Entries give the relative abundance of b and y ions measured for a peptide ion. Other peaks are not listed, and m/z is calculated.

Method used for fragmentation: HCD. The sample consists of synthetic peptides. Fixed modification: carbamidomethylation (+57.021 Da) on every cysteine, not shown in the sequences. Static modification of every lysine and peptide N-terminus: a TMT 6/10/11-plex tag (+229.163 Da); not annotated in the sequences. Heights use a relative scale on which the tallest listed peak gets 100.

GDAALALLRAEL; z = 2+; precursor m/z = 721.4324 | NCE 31
(287.192, 11%) [b1]
(402.219, 84%) [b2]
(473.256, 15%) [b3]
(488.283, 9%) [y4]
(544.293, 23%) [b4]
(555.845, 69%) [b9^2]
(591.364, 21%) [b10^2]
(655.885, 100%) [b11^2]
(657.377, 32%) [b5]
(714.451, 10%) [y6]
(728.414, 67%) [b6]
(785.488, 20%) [y7]
(841.498, 45%) [b7]
(898.572, 20%) [y8]
(954.582, 12%) [b8]
(969.609, 13%) [y9]
(1040.646, 64%) [y10]
(1155.673, 8%) [y11]

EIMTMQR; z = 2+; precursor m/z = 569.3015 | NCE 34
(175.119, 100%) [y1]
(268.136, 16%) [y4^2]
(303.178, 6%) [y2]
(359.213, 47%) [b1]
(434.218, 4%) [y3]
(472.297, 52%) [b2]
(603.337, 53%) [b3]
(666.306, 14%) [y5]
(704.385, 62%) [b4]
(779.390, 41%) [y6]
(835.426, 15%) [b5]
(963.484, 17%) [b6]

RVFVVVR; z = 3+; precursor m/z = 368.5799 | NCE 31
(175.119, 100%) [y1]
(187.132, 6%) [y3^2]
(193.639, 61%) [b1^2]
(236.666, 3%) [y4^2]
(243.174, 7%) [b2^2]
(274.187, 33%) [y2]
(310.200, 1%) [y5^2]
(316.708, 18%) [b3^2]
(366.242, 38%) [b4^2]
(373.256, 79%) [y3]
(386.271, 3%) [b1]
(415.776, 61%) [b5^2]
(465.310, 16%) [b6^2]
(472.324, 42%) [y4]
(619.393, 17%) [y5]
(632.408, 2%) [b3]
(718.461, 10%) [y6]
(731.477, 9%) [b4]
(830.545, 9%) [b5]

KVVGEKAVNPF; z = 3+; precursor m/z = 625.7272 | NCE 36
(263.139, 100%) [y2]
(294.218, 13%) [b1^2]
(343.752, 16%) [b2^2]
(377.182, 11%) [y3]
(393.286, 20%) [b3^2]
(421.797, 3%) [b4^2]
(486.318, 8%) [b5^2]
(664.947, 13%) [b6^2]
(700.466, 36%) [b7^2]
(750.000, 31%) [b8^2]
(785.565, 5%) [b3]
(807.021, 79%) [b9^2]
(904.545, 3%) [y6]
(971.629, 3%) [b5]
(1090.609, 5%) [y8]
(1189.678, 2%) [y9]

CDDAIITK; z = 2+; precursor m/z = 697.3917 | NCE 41
(376.276, 33%) [y1]
(390.201, 10%) [b1]
(477.323, 36%) [y2]
(505.228, 24%) [b2]
(590.407, 24%) [y3]
(620.255, 100%) [b3]
(691.292, 62%) [b4]
(703.492, 7%) [y4]
(774.529, 14%) [y5]
(804.376, 42%) [b5]
(889.556, 3%) [y6]
(917.460, 14%) [b6]
(1004.583, 3%) [y7]
(1018.508, 3%) [b7]

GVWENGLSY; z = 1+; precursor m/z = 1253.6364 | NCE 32
(269.113, 2%) [y2]
(287.192, 26%) [b1]
(386.260, 85%) [b2]
(572.339, 58%) [b3]
(682.304, 1%) [y6]
(701.382, 96%) [b4]
(815.425, 69%) [b5]
(868.384, 2%) [y7]
(872.446, 100%) [b6]
(985.530, 73%) [b7]
(1072.562, 39%) [b8]

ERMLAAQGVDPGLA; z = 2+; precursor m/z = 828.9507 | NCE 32
(203.139, 3%) [y2]
(357.213, 16%) [y4]
(359.213, 2%) [b1]
(472.240, 2%) [y5]
(515.289, 3%) [b7^2]
(543.800, 6%) [b8^2]
(593.334, 5%) [b9^2]
(650.848, 100%) [b10^2]
(699.374, 3%) [b11^2]
(727.885, 13%) [b12^2]
(784.427, 7%) [b13^2]
(901.513, 2%) [b6]
(1029.571, 2%) [b7]
(1086.593, 2%) [b8]
(1185.661, 2%) [b9]
(1300.688, 11%) [b10]

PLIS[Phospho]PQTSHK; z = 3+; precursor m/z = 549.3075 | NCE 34
(257.171, 56%) [y2^2]
(300.687, 35%) [y3^2]
(351.211, 28%) [y4^2]
(376.276, 100%) [y1]
(440.307, 34%) [b2]
(463.766, 49%) [y6^2]
(513.335, 63%) [y2]
(553.391, 17%) [b3]
(600.367, 51%) [y3]
(701.414, 53%) [y4]
(829.473, 6%) [y5]
(945.501, 2%) [b6]

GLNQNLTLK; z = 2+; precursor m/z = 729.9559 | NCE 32
(287.192, 25%) [b1]
(376.276, 100%) [y1]
(400.276, 50%) [b2]
(489.360, 50%) [y2]
(514.319, 50%) [b3]
(590.407, 50%) [y3]
(642.377, 25%) [b4]
(756.420, 50%) [b5]
(817.534, 25%) [y5]
(869.504, 25%) [b6]
(970.552, 25%) [b7]

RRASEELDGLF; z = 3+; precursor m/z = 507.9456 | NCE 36
(166.086, 39%) [y1]
(271.690, 1%) [b2^2]
(279.170, 2%) [y2]
(386.271, 1%) [b1]
(415.246, 9%) [b5^2]
(479.767, 21%) [b6^2]
(536.309, 9%) [b7^2]
(593.823, 78%) [b8^2]
(622.333, 100%) [b9^2]
(678.875, 6%) [b10^2]
(1243.659, 3%) [b9]